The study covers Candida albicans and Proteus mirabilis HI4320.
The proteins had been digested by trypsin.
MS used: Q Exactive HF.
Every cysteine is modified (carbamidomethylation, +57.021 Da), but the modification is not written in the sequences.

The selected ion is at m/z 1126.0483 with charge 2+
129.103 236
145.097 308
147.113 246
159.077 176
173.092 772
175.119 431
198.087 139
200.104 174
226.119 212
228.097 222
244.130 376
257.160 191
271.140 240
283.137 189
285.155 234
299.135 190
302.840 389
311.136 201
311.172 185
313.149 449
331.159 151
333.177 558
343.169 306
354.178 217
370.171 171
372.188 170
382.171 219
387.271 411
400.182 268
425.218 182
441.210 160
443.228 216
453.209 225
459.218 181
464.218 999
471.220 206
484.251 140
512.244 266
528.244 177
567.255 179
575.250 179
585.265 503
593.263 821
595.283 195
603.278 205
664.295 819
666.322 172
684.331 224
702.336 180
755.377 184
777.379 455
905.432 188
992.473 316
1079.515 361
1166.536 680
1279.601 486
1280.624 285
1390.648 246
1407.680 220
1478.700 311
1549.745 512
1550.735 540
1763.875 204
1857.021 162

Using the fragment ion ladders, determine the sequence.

Precursor: m/z 1126.0483; charge: 2+; neutral mass: 2250.082 Da.

y ladder as read from the C-terminus, with water plus a proton (19.018) as the base:
y1 147.113: +128.095 = K
y 333.177: +186.064 = a gap consistent with W, or A + D, or E + G
y 464.218: +131.041 = M
y 593.263: +129.045 = E
y 664.295: +71.032 = A
y 777.379: +113.084 = L/I
y 905.432: +128.053 = Q
y 992.473: +87.041 = S
y 1079.515: +87.042 = S
y 1166.536: +87.021 = S
y 1279.601: +113.065 = L/I
y 1407.680: +128.079 = Q
y 1478.700: +71.020 = A
y 1549.745: +71.045 = A
From the last y ion up to MH+: 701.34 = residues not identified by this step

The b ions, taken from the N-terminus, build up from a proton (1.007):
b2 173.092: +172.085 = a gap consistent with A + T
b3 244.130: +71.038 = A
b4 331.159: +87.029 = S
b 603.278: +272.119 = residues not identified by this step
b 702.336: +99.058 = V

Reading, N- to C-terminus: <172.085>AS<272.119>VAAQLSSSQLAEM<186.064>K (unresolved stretches are given as masses). Mass does not tell L from I, so L stands for either.

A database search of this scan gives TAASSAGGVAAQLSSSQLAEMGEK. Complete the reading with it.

172.085: TA, 172.085 by calculation
272.119: SAGG, 272.112 by calculation
186.064: GE, 186.064 by calculation
The whole peptide comes to 2250.080 Da, against 2250.082 measured.

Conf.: high
Fragment ions:
ion	m/z
y1	147.113
y3	333.177
y4	464.218
y5	593.263
y6	664.295
y7	777.379
y8	905.432
y9	992.473
y10	1079.515
y11	1166.536
y12	1279.601
y13	1407.680
y14	1478.700
y15	1549.745
b2	173.092
b3	244.130
b4	331.159
b8	603.278
b9	702.336
y1-H2O	129.103
y5-H2O	575.250
y13-NH3	1390.648
b3-H2O	226.119
b4-H2O	313.149
b5-H2O	400.182
b6-H2O	471.220
b7-H2O	528.244
b8-H2O	585.265
b9-H2O	684.331
b10-H2O	755.377
a2	145.097
AS internal	159.077
AQ internal	200.104
AAQ internal	271.140
AGGV internal	285.155
y15 iso1	1550.735